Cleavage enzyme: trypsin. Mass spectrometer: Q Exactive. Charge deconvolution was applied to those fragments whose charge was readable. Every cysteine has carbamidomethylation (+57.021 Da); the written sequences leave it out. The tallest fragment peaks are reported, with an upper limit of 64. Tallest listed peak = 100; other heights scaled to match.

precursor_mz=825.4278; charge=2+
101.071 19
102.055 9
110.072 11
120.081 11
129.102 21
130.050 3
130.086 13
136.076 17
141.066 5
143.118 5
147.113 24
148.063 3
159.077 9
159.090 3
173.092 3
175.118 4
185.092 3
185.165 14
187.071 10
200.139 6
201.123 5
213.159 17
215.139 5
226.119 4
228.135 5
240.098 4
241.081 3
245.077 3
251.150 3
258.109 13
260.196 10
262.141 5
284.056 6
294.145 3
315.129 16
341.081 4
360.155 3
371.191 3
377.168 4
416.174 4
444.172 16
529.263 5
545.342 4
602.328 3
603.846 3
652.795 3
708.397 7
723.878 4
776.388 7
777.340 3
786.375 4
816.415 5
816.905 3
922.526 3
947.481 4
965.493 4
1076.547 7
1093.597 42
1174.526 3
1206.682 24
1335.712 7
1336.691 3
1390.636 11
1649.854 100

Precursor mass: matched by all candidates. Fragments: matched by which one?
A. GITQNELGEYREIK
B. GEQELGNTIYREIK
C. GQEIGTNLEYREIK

Answer: B, GEQELGNTIYREIK. Looking at matched b and y ions, we get 5 for A, 12 for B and 7 for C.

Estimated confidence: 0.99
Peak identities:
imm(Q) 101.071
imm(E) 102.055
y1-H2O+ 129.102
y1-NH3+ 130.086
imm(Y) 136.076
y1+ 147.113
a2+ 159.077
b2+ 187.071
y2+ 260.196
b3+ 315.129
internal QEL 371.191
a4+ 416.174
b4+ 444.172
y4+ 545.342
y10++ 603.846
y5+ 708.397
y12-NH3++ 723.878
precursor-H2O++ 816.415
precursor-NH3++ 816.905
y7+ 922.526
y9+ 1093.597
y10+ 1206.682
y11+ 1335.712
precursor+ 1649.854